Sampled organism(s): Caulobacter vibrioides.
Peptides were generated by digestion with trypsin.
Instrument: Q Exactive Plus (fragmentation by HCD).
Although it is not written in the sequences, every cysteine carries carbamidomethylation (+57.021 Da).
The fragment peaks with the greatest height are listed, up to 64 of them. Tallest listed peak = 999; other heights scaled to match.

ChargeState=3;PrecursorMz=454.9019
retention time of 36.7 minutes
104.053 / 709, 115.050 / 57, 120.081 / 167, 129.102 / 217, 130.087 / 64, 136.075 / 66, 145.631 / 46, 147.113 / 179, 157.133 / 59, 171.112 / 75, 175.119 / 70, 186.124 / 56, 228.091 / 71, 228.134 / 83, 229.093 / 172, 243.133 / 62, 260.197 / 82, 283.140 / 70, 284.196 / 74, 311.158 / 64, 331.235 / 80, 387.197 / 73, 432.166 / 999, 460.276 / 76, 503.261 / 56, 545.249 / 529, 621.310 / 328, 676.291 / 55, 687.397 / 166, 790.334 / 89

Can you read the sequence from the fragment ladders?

The neutral mass calculated from the precursor m/z 454.9019 and charge 3+ is 1361.684 Da.

y ions read from the C-terminal end; the starting point is water plus a proton (19.018):
y1 147.113: +128.095 = K
y2 260.197: +113.084 = L/I
y3 331.235: +71.038 = A
y4 460.276: +129.041 = E
y6 687.397: +227.121 = possibly A + R, or L/I + N, or Q + V
What remains between the final y ion and the whole peptide (MH+)? 675.29 = an open gap

b ladder (N-terminus first), start = proton (1.007):
b? 432.166: +431.159 = an open gap
b? 545.249: +113.083 = L/I
b? 676.291: +131.042 = M
b? 790.334: +114.043 = N

Given the precursor mass, the b ion at 790.334 and the y ion at 460.276 break bonds that are 113.09 apart: L/I

So far the sequence reads <431.159>LMNLEALK, with masses in place of the unread parts. I and L are not distinguished.

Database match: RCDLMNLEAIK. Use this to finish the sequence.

431.159 = RC(+57.02)D (calculated 431.159)
Whole peptide: calculated 1361.680 Da, measured 1361.684.

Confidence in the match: confident
Interpreted peaks: immonium M 104.053, y1-H2O 129.102, y1-NH3 130.087, y1 147.113, NL internal 228.134, LE internal 243.133, y2 260.197, y3 331.235, b3 432.166, y4 460.276, b4 545.249, b5 676.291, y6 687.397, b6 790.334